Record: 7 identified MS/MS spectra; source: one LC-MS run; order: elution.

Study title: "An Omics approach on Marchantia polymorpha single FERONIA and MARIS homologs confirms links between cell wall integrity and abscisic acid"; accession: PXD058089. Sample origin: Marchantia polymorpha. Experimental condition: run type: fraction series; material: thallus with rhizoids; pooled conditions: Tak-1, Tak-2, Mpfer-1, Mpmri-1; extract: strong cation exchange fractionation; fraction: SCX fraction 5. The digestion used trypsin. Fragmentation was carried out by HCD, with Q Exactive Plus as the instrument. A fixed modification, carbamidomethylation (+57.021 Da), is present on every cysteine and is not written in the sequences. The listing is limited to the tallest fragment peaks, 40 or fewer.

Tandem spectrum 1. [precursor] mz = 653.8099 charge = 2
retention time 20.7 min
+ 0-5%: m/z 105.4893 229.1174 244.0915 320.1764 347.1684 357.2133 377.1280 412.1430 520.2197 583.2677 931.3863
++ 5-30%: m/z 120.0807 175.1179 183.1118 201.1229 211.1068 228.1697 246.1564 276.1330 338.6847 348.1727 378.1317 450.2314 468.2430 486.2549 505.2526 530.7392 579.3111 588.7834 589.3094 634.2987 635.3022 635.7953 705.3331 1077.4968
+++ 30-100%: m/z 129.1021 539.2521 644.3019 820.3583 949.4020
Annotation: y1 (175.1179) | y2 (246.1564) | y4 (505.2526) | y5 (634.2987) | y6 (705.3331) | y7 (820.3583) | y8 (949.4020) | y9 (1077.4968) | y9^2 (539.2521) | y10^2 (588.7834) | b2 (229.1174) | b3 (357.2133) | b4 (486.2549) | b9^2 (530.7392) | y8-18 (931.3863) | b2-18 (211.1068) | b4-18 (468.2430) | b5-18 (583.2677) | a2 (201.1229) | prec-18^2 (644.3019) | internal VK (228.1697) | y5 isotope (635.3022)
Rank 1: EVKEDAECVAR as its M+1 isotope
Estimated probability: 99%

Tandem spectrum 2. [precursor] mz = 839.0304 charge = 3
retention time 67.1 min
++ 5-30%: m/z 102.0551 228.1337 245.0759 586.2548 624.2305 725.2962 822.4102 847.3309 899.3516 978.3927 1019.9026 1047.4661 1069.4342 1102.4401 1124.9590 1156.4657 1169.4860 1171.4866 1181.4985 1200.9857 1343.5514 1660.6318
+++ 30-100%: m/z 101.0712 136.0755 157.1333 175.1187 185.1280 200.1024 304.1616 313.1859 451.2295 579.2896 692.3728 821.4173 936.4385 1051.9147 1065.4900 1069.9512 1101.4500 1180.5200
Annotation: y1 (175.1187) | y2 (304.1616) | y3 (451.2295) | y4 (579.2896) | y5 (692.3728) | y6 (821.4173) | y7 (936.4385) | y8 (1065.4900) | y9 (1180.5200) | y10 (1343.5514) | y13 (1660.6318) | y14^2 (899.3516) | y16^2 (978.3927) | y17^2 (1051.9147) | y18^2 (1101.4500) | y20^2 (1200.9857) | b2 (185.1280) | b3 (313.1859) | b11 (1171.4866) | b11^2 (586.2548) | b13^2 (725.2962) | b15^2 (847.3309) | y8-18 (1047.4661) | y19-18^2 (1156.4657) | a2 (157.1333) | internal AQ (200.1024) | internal QV (228.1337) | internal DE (245.0759) | immonium Q (101.0712) | immonium E (102.0551) | immonium Y (136.0755)
Rank 1: LAQVM(+15.99)ASHSDDYDEDELQFER as its M+1 isotope
Estimated probability: 99%

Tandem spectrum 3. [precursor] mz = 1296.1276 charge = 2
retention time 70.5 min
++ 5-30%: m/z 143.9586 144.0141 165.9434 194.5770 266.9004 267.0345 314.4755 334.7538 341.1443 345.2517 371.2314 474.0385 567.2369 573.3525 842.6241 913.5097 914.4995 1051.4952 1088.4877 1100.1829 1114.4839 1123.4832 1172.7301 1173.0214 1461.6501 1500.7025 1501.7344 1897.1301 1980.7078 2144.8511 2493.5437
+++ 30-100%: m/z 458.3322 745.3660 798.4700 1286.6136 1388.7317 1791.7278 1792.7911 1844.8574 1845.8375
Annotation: y3 (345.2517) | y4 (458.3322) | y5 (573.3525) | y7 (798.4700) | y8 (913.5097) | b3 (371.2314) | b7 (745.3660) | b10 (1088.4877) | internal DPQ (341.1443)
Rank 1: KLESTGEPMDTAEAGSADPQDLVVK as its M+3 isotope
Estimated probability: 90%

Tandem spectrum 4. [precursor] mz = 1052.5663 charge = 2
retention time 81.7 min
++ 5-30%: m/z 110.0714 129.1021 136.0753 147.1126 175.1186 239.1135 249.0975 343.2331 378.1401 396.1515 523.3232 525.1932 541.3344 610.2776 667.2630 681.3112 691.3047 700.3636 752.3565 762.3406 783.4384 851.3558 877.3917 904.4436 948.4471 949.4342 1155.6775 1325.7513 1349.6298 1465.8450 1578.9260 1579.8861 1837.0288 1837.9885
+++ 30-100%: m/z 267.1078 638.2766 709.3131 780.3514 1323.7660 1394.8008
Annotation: y1 (147.1126) | y3 (343.2331) | y5 (541.3344) | y10 (1155.6775) | y12 (1323.7660) | y13 (1394.8008) | y14 (1465.8450) | y15 (1578.9260) | b2 (267.1078) | b3 (396.1515) | b4 (525.1932) | b5 (638.2766) | b6 (709.3131) | b7 (780.3514) | b9 (948.4471) | y1-18 (129.1021) | y5-18 (523.3232) | b2-18 (249.0975) | b3-18 (378.1401) | b6-18 (691.3047) | b7-18 (762.3406) | a2 (239.1135) | a7 (752.3565) | immonium H (110.0714) | immonium Y (136.0753)
Rank 1: HEEELAAPAPYIQLPTPVK as its M+1 isotope
Estimated probability: 99%

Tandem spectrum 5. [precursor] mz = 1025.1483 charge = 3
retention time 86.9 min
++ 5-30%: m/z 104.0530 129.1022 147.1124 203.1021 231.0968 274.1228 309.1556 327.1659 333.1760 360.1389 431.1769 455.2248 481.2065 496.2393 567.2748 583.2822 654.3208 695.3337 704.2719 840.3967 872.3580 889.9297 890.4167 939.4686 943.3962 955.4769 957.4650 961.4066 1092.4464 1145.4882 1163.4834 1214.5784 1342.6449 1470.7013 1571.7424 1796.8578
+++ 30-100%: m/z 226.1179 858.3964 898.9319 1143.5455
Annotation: y1 (147.1124) | y3 (333.1760) | y4 (496.2393) | y5 (567.2748) | y6 (695.3337) | y7 (858.3964) | y8 (957.4650) | y9 (1143.5455) | y10 (1214.5784) | y11 (1342.6449) | y12 (1470.7013) | y13 (1571.7424) | y15 (1796.8578) | y15^2 (898.9319) | y16^2 (955.4769) | b2 (231.0968) | b3 (360.1389) | b4 (431.1769) | b7 (704.2719) | b10 (961.4066) | b11 (1092.4464) | b12 (1163.4834) | y1-18 (129.1022) | y15-18^2 (889.9297) | y15-17^2 (890.4167) | b9-18 (872.3580) | b10-18 (943.3962) | a2 (203.1021) | internal PQ (226.1179) | internal AMA (274.1228) | internal PQT-18 (309.1556) | internal PQT (327.1659) | internal PQTQ (455.2248) | internal PQTQQ (583.2822) | internal PQTQQA (654.3208) | immonium M (104.0530)
Rank 1: TEEASADSVAMAIPQTQQAWVYQAYGEK as its M+1 isotope
Estimated probability: 99%

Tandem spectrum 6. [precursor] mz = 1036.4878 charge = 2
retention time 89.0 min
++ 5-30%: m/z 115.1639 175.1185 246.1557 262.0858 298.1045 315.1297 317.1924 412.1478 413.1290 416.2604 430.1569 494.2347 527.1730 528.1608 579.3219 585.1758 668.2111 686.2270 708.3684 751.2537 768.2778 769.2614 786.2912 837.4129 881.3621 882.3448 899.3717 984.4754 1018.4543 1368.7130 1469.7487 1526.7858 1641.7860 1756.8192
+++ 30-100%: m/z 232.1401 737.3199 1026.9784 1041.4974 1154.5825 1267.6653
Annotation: y1 (175.1185) | y2 (246.1557) | y3 (317.1924) | y4 (416.2604) | y5 (579.3219) | y6 (708.3684) | y7 (837.4129) | y8 (984.4754) | y9 (1041.4974) | y10 (1154.5825) | y11 (1267.6653) | y12 (1368.7130) | y13 (1469.7487) | y14 (1526.7858) | y16 (1756.8192) | b3 (315.1297) | b4 (430.1569) | b3-17 (298.1045) | b4-18 (412.1478) | b4-17 (413.1290) | b5-18 (527.1730) | b5-17 (528.1608) | b6-17 (585.1758) | b7-17 (686.2270) | b8-18 (786.2912) | b9-18 (899.3717) | prec-18^2 (1026.9784)
Rank 1: QGEDDGTTILGFEEYVAAR as its M+1 isotope
Estimated probability: 99%

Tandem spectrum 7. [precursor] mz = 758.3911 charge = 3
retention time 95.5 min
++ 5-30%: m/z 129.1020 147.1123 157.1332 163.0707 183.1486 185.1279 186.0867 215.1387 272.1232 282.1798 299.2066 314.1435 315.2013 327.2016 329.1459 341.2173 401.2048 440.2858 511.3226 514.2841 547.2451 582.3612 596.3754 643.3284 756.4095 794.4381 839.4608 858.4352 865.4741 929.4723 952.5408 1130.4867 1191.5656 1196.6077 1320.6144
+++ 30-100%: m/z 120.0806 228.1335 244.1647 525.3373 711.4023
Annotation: y1 (147.1123) | y2 (244.1647) | y3 (315.2013) | y5 (525.3373) | y6 (596.3754) | y8 (858.4352) | y9 (929.4723) | y11 (1191.5656) | y12 (1320.6144) | b3 (228.1335) | b4 (327.2016) | b5 (440.2858) | b6 (511.3226) | b7 (582.3612) | b8 (711.4023) | b9 (839.4608) | b10 (952.5408) | b12 (1196.6077) | y1-18 (129.1020) | y8-64 (794.4381) | y9-64 (865.4741) | a4 (299.2066) | internal LA-28 (157.1332) | internal LA (185.1279) | internal AAE (272.1232) | internal APL (282.1798) | internal AEQ (329.1459) | immonium F (120.0806)
Rank 1: AGVVLAAEQLEDFAM(+15.99)DAPLAPK as its M+1 isotope
Estimated probability: 99%